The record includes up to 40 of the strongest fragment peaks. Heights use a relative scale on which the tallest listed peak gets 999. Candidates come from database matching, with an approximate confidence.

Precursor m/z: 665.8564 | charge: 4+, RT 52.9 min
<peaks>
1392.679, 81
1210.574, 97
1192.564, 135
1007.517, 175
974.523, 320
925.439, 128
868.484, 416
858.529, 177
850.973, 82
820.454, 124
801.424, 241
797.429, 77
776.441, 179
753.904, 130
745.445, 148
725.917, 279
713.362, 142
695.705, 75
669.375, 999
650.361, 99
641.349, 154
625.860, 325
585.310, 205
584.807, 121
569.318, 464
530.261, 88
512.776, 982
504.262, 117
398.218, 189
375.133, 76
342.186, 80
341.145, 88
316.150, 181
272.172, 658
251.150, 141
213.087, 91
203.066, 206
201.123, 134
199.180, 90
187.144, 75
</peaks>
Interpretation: SDLFLHPDPSTLSILPWRPQQGR (very high, 99%)
Formula: C121H186N34O34; Calculated monoisotopic mass: 2659.3871 Da; Backbone bonds with an ion: 12 of 22; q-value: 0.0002; Taxon: Acetivibrio thermocellus; Neutral mass: 2659.396 Da
What each peak is:
int LS: 201.123
b2: 203.066
int PD: 213.087
int LH: 251.150
b3: 316.150
y8(3+): 342.186
int FLH: 398.218
y8-17(2+): 504.262
y8(2+): 512.776
y9(2+): 569.318
y5: 585.310
y10(2+): 625.860
y11(2+): 669.375
y18(3+): 695.705
b6: 713.362
y12(2+): 725.917
y13(2+): 776.441
y15(2+): 868.484
b8: 925.439
y17(2+): 974.523
y8-17: 1007.517
b11-18: 1192.564
b11: 1210.574
b13-18: 1392.679

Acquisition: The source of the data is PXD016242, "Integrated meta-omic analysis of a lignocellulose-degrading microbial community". Experimental condition: organism: SEM1b microbial consortium (Ruminiclostridium thermocellum, Coprothermobacter proteolyticus, Methanothermobacter thermautotrophicus and others); material: cells from culture; medium: spruce cellulose medium; time: 23 h. The proteins were cleaved with trypsin. Instrument used: Q Exactive. Fragmentation used: HCD.